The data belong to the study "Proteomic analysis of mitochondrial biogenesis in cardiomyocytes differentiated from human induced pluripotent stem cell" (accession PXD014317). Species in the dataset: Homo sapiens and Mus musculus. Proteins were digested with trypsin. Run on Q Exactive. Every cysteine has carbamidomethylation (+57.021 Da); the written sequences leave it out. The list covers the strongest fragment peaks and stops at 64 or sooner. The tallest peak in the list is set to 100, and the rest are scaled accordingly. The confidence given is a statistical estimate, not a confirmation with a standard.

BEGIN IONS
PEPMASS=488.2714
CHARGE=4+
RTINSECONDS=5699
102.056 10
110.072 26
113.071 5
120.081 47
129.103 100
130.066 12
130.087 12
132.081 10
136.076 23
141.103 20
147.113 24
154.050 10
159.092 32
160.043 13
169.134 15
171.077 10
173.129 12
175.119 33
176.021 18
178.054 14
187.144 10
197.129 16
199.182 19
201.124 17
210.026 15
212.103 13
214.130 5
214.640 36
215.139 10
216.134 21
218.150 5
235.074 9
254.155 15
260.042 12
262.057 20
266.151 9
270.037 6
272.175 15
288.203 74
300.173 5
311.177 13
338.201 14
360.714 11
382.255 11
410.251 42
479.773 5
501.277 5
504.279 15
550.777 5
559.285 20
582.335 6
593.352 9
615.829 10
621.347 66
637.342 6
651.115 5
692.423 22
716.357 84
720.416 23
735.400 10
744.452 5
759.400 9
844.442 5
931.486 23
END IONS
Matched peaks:
immonium W: 159.092
y(1): 175.119
b(2): 214.130
b(5)^2+: 254.155
y(2): 288.203
b(7)^2+: 360.714
a(4): 382.255
b(4): 410.251
y(4): 504.279
y(9)-NH3^2+: 550.777
y(9)^2+: 559.285
a(6): 593.352
y(10)^2+: 615.829
b(6): 621.347
a(7): 692.423
y(6): 716.357
b(7): 720.416
y(8): 931.486
ID: GRPVPNVLWSKPDTDLR
Match probability: 99%
Other candidates: -
Molecular formula: C87H140N26O25
Cleavages seen: 11 of 16
Protein match: Titin (TTN, Q8WZ42)
Organism: Homo sapiens
Precursor neutral mass: 1949.056 Da
Residues whose order the peaks leave open: G1-R2, P3-V4, S10-K11, P12-D13, T14-D15